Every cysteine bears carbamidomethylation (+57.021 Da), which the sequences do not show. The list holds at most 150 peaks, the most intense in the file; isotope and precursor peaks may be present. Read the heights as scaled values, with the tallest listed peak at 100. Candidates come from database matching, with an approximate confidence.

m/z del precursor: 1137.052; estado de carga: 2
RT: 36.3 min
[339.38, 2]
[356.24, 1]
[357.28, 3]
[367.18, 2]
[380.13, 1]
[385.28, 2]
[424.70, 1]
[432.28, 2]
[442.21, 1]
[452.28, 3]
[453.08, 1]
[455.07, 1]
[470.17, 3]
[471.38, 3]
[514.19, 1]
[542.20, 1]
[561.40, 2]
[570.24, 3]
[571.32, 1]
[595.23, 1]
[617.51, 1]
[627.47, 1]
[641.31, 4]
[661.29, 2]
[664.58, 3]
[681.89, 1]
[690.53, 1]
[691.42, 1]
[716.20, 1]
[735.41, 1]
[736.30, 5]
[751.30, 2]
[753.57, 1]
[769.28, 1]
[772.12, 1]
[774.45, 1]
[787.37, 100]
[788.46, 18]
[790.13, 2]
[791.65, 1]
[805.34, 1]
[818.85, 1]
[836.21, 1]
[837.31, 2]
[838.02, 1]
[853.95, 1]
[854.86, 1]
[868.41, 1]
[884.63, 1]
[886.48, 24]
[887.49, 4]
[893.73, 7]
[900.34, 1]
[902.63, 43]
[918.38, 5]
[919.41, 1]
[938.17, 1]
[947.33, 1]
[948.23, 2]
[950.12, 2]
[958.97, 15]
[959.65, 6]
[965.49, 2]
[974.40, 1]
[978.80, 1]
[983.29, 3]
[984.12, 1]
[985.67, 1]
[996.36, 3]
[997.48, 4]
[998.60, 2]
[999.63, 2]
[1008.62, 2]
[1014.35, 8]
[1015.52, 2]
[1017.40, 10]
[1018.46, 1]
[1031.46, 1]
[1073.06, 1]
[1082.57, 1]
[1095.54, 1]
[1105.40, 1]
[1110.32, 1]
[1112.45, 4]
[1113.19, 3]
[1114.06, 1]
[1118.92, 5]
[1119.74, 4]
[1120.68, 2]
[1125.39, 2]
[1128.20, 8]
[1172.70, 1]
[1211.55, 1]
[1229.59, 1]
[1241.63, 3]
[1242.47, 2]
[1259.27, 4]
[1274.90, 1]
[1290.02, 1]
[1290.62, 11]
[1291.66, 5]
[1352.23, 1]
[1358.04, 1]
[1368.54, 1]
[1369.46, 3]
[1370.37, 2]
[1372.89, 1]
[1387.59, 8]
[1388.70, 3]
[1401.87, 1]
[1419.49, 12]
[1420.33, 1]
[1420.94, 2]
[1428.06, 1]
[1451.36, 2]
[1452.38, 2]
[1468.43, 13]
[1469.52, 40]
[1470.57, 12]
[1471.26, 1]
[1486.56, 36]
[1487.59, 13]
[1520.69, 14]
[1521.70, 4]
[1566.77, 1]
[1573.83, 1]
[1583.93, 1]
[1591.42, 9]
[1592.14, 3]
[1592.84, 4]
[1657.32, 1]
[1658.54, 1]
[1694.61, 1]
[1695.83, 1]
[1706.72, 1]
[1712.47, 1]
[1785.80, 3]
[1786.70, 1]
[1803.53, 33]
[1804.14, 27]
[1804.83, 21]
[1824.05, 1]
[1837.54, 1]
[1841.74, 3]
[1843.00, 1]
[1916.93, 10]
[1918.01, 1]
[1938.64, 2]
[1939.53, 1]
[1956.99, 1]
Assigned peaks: 561.40 [y5] | 787.37 [y7] | 886.48 [y8] | 1014.35 [y9] | 1290.62 [y11] | 1419.49 [y12] | 1520.69 [y13] | 1591.42 [y14] | 1803.53 [y16] | 902.63 [y16++] | 1916.93 [y17] | 958.97 [y17++] | 1008.62 [y18++] | 357.28 [b3] | 470.17 [b4] | 983.29 [b9] | 1387.59 [b12] | 1486.56 [b13] | 1841.74 [b16] | 996.36 [y9-H2O] | 997.48 [y9-NH3] | 1125.39 [y10-H2O] | 1785.80 [y16-H2O] | 452.28 [b4-H2O] | 736.30 [b7-NH3] | 837.31 [b8-NH3] | 1112.45 [b10-H2O] | 1241.63 [b11-H2O] | 1369.46 [b12-H2O] | 1468.43 [b13-H2O] | 1469.52 [b13-NH3] | 1128.20 [parent-H2O++] | 788.46 [y7 isotope] | 887.49 [y8 isotope] | 984.12 [b9 isotope] | 998.60 [y9-NH3 isotope] | 1015.52 [y9 isotope] | 1291.66 [y11 isotope] | 1370.37 [b12-H2O isotope] | 1388.70 [b12 isotope] | 1420.33 [y12 isotope] | 1470.57 [b13-NH3 isotope] | 1487.59 [b13 isotope] | 1521.70 [y13 isotope] | 1786.70 [y16-H2O isotope] | 1918.01 [y17 isotope]
Likeliest peptide: QEVLPDATEFEQVPEEDVAK
Posterior probability: 0.99
Modifications: none | Monoisotopic mass: 2272.0747 Da | Intensity explained: 70% | Bonds covered: 12 of 19 | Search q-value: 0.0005 | Observed mass: 2272.089 Da | Order taken from the database: Q1-E2, P5-D6, F10-E11, P14-E15, D17-K20

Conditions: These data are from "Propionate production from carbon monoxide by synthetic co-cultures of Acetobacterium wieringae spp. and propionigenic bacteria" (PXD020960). Organisms in this study: Acetobacterium wieringae and Anaerotignum neopropionicum DSM 3847. Experimental condition: strain: Acetobacterium wieringae strain JM + Anaerotignum neopropionicum DSM 3847; material: cell pellet; treatment: carbon monoxide with 20 mM acetate; medium: basal medium with 1 mM formate, 0.1 g/L yeast extract, 20 mM acetate, CO/N2/CO2 (50:30:20) headspace; time: day 15; extract: SDS lysate, in-gel trypsin digest; fraction: gel slice 3. Cleavage enzyme: trypsin. Note that the data were acquired on LTQ Orbitrap with CID fragmentation. Fragment m/z values are accurate only to about 0.5.